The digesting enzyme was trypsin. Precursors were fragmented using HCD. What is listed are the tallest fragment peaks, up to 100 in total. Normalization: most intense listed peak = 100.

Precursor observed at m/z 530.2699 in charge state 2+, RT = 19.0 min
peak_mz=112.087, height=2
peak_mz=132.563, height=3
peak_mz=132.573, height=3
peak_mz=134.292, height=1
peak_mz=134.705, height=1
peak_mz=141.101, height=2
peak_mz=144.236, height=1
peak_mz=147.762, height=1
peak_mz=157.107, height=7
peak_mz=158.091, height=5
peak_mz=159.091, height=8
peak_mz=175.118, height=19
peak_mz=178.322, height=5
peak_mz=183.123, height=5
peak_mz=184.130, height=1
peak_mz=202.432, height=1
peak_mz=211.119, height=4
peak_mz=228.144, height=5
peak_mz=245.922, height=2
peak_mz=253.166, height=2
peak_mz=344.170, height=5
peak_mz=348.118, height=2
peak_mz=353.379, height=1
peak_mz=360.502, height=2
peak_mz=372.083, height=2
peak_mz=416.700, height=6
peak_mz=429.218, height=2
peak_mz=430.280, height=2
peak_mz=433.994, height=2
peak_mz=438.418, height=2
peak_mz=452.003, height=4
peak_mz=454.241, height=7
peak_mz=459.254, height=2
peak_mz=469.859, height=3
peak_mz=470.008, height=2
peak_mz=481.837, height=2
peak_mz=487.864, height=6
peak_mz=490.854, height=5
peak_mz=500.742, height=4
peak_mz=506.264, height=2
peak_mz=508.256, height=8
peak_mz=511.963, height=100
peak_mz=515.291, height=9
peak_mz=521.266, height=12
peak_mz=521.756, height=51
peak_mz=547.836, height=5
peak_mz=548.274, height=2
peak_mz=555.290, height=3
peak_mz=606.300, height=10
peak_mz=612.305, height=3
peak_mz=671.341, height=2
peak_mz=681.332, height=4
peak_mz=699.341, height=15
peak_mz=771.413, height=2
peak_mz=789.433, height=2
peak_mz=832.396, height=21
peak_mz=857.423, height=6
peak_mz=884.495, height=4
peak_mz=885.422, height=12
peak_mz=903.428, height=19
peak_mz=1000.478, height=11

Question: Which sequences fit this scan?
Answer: RAPETGSWR (confidence 0.99)

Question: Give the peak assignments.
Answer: imm R-NH3 112.09; y1-H2O+ 157.11; y1-NH3+ 158.09; imm W 159.09; y1+ 175.12; b2-NH3+ 211.12; b2+ 228.14; y2-NH3+ 344.17; y7++ 416.70; b4+ 454.24; p-H2O++ 521.27; p-NH3++ 521.76; b5+ 555.29; y5+ 606.30; b6+ 612.31; b7-H2O+ 681.33; b7+ 699.34; y7+ 832.40; a8+ 857.42; b8+ 885.42; y8+ 903.43